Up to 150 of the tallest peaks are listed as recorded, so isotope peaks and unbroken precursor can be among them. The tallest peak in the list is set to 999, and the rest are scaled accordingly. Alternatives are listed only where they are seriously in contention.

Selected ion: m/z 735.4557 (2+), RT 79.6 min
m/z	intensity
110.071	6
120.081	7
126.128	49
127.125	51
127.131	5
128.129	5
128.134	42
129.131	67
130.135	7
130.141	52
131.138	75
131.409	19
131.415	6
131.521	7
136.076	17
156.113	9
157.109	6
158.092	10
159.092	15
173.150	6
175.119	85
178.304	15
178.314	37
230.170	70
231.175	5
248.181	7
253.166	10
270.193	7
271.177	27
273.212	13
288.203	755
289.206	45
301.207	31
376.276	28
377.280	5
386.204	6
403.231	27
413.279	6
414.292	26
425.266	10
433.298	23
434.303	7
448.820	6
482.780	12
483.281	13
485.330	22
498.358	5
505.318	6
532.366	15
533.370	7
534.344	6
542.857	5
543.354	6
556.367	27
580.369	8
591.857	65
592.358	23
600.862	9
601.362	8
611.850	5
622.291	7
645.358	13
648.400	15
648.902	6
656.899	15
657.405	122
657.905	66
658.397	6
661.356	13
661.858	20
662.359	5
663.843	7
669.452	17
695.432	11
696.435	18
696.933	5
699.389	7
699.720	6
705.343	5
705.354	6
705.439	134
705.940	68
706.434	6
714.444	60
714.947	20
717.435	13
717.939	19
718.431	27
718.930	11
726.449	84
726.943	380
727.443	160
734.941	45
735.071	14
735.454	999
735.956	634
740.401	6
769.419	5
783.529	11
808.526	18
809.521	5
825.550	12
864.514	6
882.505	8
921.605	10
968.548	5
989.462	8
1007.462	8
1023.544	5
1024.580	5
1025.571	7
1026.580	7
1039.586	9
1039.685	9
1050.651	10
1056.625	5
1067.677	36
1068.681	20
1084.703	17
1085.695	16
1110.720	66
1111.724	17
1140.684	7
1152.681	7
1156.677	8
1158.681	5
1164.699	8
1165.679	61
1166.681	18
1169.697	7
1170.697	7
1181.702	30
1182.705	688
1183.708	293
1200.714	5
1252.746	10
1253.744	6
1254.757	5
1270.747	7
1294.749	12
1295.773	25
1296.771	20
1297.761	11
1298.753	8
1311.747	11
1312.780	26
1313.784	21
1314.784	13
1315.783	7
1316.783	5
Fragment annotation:
y1 +R 175.119
y2 +L 288.203
y3 +D 403.231
y5 +LE 645.358
y9 1056.625
y10 +L 1169.697
b1 +[+229.1629]-A 301.207
b2 +L 414.292
b3 +A 485.330
b4 +A 556.367
b5 +L 669.452
b6 +R 825.550
b6++ 413.279
b8 +LE 1067.677
b8++ 534.344
b9 +D 1182.705
b9++ 591.857
b10++ +L 648.400
y1-H2O 157.109
y1-NH3 158.092
y2-H2O 270.193
y2-NH3 271.177
y3-NH3 386.204
y8-NH3 968.548
y9-NH3 1039.586
y10-NH3 1152.681
b6-NH3 808.526
b7-NH3 921.605
b8-NH3 1050.651
b9-H2O 1164.699
b9-NH3 1165.679
a1 273.212
a8 1039.685
prec-H2O++ 726.449
prec-NH3++ 726.943
prec++ 735.454
cleaved tag 230.170
reporter 126.128
reporter 127.125
reporter 127.131
reporter 128.129
reporter 128.134
reporter 129.131
reporter 130.135
reporter 130.141
reporter 131.138
cleaved tag 13C 231.175
y2 13C 289.206
b9++ 13C 592.358
b10++ 13C 648.902
prec-NH3++ 13C 727.443
prec++ 13C 735.956
b8 13C 1068.681
b9-NH3 13C 1166.681
y10 13C 1170.697
b9 13C 1183.708
Peptide matches:
* [+229.1629]-ALAALRLEDLR: high
Elemental formula: C62[13C]4H117N18[15N]O18
Calculated monoisotopic mass: 1468.8929 Da
Matched intensity: 77%
Bond coverage: 9 of 10
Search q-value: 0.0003

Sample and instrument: Taxonomy: Arabidopsis thaliana. Sample conditions: strain: Col-4; material: seedlings; genotype: wild type; medium: half-strength Murashige and Skoog, 1% sucrose, agar; fraction: 5. Enzyme used for proteolysis: trypsin. Instrument: Orbitrap Fusion Lumos; fragmentation: HCD.